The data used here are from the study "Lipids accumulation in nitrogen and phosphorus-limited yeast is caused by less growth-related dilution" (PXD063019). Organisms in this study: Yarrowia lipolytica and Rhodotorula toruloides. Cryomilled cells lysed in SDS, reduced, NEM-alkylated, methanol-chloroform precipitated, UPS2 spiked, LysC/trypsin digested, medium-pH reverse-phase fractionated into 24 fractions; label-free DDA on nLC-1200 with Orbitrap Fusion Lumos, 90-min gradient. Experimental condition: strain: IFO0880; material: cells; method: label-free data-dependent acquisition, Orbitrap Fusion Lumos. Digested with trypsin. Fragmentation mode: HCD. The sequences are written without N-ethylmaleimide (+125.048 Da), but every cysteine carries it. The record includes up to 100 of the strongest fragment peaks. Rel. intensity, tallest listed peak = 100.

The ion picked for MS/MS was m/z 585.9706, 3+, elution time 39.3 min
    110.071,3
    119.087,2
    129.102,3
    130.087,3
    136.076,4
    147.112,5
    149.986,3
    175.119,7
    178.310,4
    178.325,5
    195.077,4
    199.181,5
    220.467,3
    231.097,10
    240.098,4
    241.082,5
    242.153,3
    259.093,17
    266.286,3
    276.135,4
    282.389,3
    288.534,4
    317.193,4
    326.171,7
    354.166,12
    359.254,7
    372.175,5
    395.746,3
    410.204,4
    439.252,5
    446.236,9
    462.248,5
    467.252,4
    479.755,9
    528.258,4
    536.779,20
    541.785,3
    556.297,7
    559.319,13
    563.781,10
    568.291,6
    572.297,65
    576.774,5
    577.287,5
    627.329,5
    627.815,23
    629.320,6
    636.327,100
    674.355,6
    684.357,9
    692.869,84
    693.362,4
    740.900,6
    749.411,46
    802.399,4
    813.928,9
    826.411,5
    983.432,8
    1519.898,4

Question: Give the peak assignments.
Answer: 175.119 y1 +R | 317.193 y3 +AA | 446.236 y4 +E | 559.319 y5 +I | 802.399 y7 +QD | 479.755 y8^2+ +R | 536.779 y9^2+ +N | 572.297 y10^2+ +A | 636.327 y11^2+ +Q | 692.869 y12^2+ +L | 462.248 y12^3+ | 749.411 y13^2+ +I | 813.928 y14^2+ +E | 259.093 b2 +EE | 372.175 b3 +I | 684.357 b6 +LQA | 541.785 b9^2+ +NRQ | 563.781 y10-NH3^2+ | 627.815 y11-NH3^2+ | 740.900 y13-NH3^2+ | 241.082 b2-H2O | 354.166 b3-H2O | 467.252 b4-H2O | 231.097 a2

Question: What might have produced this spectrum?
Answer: EEILQANRQDIEAAR
Confidence: confident, 99%